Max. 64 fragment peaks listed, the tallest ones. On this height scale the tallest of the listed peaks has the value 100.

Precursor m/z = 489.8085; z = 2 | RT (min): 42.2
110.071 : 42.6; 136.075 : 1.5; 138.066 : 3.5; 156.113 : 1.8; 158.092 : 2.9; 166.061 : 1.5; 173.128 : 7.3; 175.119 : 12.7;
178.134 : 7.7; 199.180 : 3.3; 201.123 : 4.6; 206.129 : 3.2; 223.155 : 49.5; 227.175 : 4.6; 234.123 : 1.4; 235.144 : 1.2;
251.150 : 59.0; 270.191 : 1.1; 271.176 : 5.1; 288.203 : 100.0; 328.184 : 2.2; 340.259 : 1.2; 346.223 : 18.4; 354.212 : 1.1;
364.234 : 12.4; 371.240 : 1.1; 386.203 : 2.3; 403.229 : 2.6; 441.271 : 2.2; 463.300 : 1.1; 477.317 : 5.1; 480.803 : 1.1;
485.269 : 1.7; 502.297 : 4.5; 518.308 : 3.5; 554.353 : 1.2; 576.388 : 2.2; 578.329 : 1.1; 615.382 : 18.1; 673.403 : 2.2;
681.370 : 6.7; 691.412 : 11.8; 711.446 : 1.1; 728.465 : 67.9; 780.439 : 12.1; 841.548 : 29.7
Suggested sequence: HLILVDLR
P(correct): 0.99
Elemental formula: C45H79N13O11
Calculated mass: 977.6022 Da
Matched intensity: 88%
Bond coverage: 7 of 7
Protein: Serine hydroxymethyltransferase, cytosolic (SHMT1, P34896)
Residues: 357-364
Species: Homo sapiens
Neutral mass: 977.602 Da
Residues whose order the peaks leave open: none
Fragment matches:
| m/z | ion |
|---|---|
| 288.203 | y2 |
| 728.465 | y6 |
| 251.150 | b2 |
| 223.155 | a2 |
| 110.071 | Imm-H |
| 841.548 | y7 |
| 346.223 | b3-H2O |
| 615.382 | y5 |
| 175.119 | y1 |
| 364.234 | b3 |
| 691.412 | b6 |
| 477.317 | b4 |
| 271.176 | y2-NH3 |
| 227.175 | int(LI) |
| 502.297 | y4 |
| 199.180 | int(LI-CO) |
| 158.092 | y1-NH3 |
| 403.229 | y3 |
| 386.203 | y3-NH3 |
| 441.271 | int(ILVD) |
| 328.184 | int(LVD) |
| 576.388 | b5 |
| 673.403 | b6-H2O |
| 485.269 | y4-NH3 |
| 340.259 | int(LIL) |
| 711.446 | y6-NH3 |
| 270.191 | y2-H2O |
| 480.803 | precursor-H2O²⁺ |

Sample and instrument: Sample origin: Homo sapiens. Note that fragmentation was by HCD.